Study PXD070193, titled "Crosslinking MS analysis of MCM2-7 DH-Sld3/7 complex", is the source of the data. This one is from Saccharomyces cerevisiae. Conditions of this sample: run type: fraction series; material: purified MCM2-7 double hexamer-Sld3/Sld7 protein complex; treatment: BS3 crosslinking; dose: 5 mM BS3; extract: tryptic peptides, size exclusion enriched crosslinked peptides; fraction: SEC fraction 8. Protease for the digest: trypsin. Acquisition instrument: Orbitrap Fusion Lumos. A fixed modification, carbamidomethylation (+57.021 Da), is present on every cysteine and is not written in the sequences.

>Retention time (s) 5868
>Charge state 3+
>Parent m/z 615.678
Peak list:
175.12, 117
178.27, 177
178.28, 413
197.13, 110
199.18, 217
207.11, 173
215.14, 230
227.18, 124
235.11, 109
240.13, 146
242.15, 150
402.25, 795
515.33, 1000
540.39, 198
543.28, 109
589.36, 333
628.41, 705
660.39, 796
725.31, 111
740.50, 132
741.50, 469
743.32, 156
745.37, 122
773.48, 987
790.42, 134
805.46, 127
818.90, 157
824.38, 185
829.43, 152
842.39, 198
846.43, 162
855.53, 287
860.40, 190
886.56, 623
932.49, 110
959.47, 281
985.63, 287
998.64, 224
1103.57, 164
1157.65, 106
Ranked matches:
#1 EIGDGTTSVVIIASELLK (0.90)
PTMs: none
Elemental formula: C81H141N19O29
Calculated mass: 1844.0143 Da
Share of listed intensity explained: 36%
Bond coverage: 5 of 17
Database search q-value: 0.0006
From protein: T-complex protein 1 subunit alpha (TCP1, P12612)
Position in protein: 93-110
Protein's organism: Saccharomyces cerevisiae
Measured neutral mass: 1844.012 Da
Order not shown by the fragments: E1-V9, S14-K18
Fragment ions: 215.14 = a2 | 589.36 = y5 | 660.39 = y6 | 743.32 = b8-H2O | 773.48 = y7 | 842.39 = b9-H2O | 860.40 = b9 | 886.56 = y8 | 959.47 = b10 | 985.63 = y9